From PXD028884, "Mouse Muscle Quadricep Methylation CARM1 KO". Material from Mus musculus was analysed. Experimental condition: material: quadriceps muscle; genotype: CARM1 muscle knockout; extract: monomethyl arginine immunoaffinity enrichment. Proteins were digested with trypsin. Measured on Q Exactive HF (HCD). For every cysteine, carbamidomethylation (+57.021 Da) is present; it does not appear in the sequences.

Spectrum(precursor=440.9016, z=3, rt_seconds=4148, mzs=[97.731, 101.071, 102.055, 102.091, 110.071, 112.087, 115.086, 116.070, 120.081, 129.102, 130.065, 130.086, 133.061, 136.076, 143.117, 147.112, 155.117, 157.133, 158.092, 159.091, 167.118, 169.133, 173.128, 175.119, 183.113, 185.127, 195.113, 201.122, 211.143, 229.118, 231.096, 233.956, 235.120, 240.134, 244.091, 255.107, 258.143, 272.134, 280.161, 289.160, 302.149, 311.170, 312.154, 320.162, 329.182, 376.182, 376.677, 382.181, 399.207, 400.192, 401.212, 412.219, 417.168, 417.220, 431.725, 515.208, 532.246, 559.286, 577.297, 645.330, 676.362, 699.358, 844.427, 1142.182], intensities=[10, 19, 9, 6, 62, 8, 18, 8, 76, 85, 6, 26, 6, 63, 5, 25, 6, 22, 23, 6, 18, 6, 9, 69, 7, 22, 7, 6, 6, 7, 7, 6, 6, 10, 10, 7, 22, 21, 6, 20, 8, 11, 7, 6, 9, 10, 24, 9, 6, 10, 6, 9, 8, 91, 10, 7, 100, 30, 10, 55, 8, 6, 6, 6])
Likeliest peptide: KEAFTVIDQNR
Confidence in the match: high, 99%
Precursor mass error: -0.3 ppm; Cleavages seen: 8 of 10; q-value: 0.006; Neutral mass: 1319.683 Da; Termini: one end was not made by the enzyme; Stretches of unproven order: K1-E2, F4-T5
Peaks accounted for: y1+ 175.119 | y2+ 289.160 | y3+ 417.220 | y4+ 532.246 | y5+ 645.330 | b2+ 258.143 | b3+ 329.182 | b5+ 577.297 | b6+ 676.362 | y1-NH3+ 158.092 | y2-NH3+ 272.134 | y3-H2O+ 399.207 | y3-NH3+ 400.192 | b2-H2O+ 240.134 | b3-H2O+ 311.170 | b3-NH3+ 312.154 | b5-H2O+ 559.286 | internal TV-CO 173.128 | internal TV-H2O 183.113 | internal TV 201.122 | internal ID 229.118 | internal DQ 244.091 | internal AFT-H2O 302.149 | internal AFT 320.162 | imm Q 101.071 | imm E 102.055 | imm R-NH3 112.087 | imm F 120.081